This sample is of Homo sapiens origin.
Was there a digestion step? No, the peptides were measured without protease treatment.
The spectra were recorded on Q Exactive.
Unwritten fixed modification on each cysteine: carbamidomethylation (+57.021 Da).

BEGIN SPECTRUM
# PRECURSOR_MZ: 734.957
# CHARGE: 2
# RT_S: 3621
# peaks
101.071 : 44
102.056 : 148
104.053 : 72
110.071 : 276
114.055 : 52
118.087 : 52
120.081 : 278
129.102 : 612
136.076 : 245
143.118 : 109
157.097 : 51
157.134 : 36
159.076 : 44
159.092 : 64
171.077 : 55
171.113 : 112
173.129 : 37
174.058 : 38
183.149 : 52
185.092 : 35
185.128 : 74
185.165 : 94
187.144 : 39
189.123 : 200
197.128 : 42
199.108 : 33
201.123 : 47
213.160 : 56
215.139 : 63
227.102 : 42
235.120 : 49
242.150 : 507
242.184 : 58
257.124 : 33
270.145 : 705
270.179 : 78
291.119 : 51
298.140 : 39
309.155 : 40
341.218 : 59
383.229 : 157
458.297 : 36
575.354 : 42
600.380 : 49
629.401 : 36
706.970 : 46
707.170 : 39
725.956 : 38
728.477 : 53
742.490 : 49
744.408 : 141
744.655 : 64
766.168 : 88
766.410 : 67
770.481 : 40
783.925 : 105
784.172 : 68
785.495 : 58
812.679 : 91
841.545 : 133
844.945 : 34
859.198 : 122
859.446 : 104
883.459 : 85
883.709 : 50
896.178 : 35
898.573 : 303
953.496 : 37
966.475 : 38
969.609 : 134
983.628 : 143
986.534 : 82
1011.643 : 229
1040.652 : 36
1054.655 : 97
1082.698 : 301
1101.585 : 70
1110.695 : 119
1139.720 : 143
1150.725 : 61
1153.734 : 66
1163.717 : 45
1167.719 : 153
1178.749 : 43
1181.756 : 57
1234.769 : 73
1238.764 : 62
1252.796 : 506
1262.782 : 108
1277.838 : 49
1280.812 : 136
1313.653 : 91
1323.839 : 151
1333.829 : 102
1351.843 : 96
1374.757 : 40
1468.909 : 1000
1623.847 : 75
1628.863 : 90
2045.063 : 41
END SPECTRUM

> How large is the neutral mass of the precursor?
1467.899 Da, from (m/z − 1.00728) × 2.

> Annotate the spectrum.
y1 +V 118.087
y2 +A 189.123
y5 +VGL 458.297
b1 +(ac)-A 114.055
b2 +G 171.077
b3 +V 270.145
b4 +L 383.229
b11 1110.695
b12 +G 1167.719
b13 +L 1280.812
b14 +A 1351.843
y2-H2O 171.113
y4-H2O 341.218
y12-H2O 1181.756
b12-H2O++ 575.354
b13-H2O 1262.782
b14-H2O 1333.829
a3 242.150
a11 1082.698
a12 1139.720
a13 1252.796
a14 1323.839
precursor-H2O++ 725.956
precursor 1468.909
int. GVL 270.179

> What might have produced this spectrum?
(ac)-AGVLKKTTGLVGLAV
Estimated probability: 99%

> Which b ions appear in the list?
b1, b2, b3, b4, b11, b12, b13 and b14.

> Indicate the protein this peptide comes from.
NADH dehydrogenase [ubiquinone] 1 alpha subcomplex subunit 5 (NDUFA5, Q16718), residues 2 to 16.